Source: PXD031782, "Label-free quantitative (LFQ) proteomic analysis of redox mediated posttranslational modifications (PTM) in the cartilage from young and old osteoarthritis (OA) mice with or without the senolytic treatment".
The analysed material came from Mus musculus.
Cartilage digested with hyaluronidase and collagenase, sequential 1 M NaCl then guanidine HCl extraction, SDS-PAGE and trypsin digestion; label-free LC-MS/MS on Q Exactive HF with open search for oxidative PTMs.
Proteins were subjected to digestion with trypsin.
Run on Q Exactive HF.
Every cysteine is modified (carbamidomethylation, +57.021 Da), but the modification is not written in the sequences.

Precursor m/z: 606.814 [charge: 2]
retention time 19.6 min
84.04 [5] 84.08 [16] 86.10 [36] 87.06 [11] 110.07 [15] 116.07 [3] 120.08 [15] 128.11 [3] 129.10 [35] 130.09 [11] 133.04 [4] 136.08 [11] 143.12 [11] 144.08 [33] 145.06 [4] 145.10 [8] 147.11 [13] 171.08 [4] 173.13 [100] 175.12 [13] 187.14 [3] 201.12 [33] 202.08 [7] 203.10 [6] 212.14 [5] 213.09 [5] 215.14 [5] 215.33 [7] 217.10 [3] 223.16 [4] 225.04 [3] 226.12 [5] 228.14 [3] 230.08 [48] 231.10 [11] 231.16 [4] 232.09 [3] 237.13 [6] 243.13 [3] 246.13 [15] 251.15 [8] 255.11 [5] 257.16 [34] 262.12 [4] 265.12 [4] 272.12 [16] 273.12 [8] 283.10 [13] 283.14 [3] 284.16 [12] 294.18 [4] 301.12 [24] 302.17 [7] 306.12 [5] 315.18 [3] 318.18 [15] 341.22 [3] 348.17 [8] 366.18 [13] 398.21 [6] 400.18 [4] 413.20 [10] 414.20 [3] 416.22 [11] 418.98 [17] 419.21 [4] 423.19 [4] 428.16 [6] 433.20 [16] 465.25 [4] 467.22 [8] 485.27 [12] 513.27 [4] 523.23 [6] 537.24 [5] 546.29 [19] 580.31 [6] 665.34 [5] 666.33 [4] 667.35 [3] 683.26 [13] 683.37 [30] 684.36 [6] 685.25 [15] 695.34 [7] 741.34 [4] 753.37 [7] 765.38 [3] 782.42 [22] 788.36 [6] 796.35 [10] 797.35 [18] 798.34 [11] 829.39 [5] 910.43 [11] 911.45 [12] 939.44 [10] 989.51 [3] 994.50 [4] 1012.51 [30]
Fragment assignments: y1 +K = 147.11; y3 +GN = 318.18; y4 +D = 433.20; y5 +L = 546.29; y7 +VH = 782.42; y8 +E = 911.45; y9 +T = 1012.51; b2 +SL = 201.12; b3 +T = 302.17; b6 +EVH = 667.35; y1-H2O = 129.10; y1-NH3 = 130.09; y6-H2O = 665.34; y9-H2O = 994.50; b3-H2O = 284.16; b4-H2O = 413.20; a2 = 173.13; EVH-H2O internal = 348.17; EVH internal = 366.18; LDGN internal = 400.18; VHLD internal = 465.25; E-H2O immonium = 84.04; K-NH3 immonium = 84.08; L/I immonium = 86.10; N immonium = 87.06; H immonium = 110.07
Proposed peptide: SLTEVHLDGNK (prob. 99%)
Mods: none; Elemental formula: C51H85N15O19; Intensity explained: 41%; Bond coverage: 7 of 10; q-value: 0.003; Protein match: Decorin (Dcn, P28654); Protein positions: 217-227; Organism: Mus musculus; Precursor neutral mass: 1211.613 Da; Order not fixed by the main ion series: S1-L2, V5-H6, G9-N10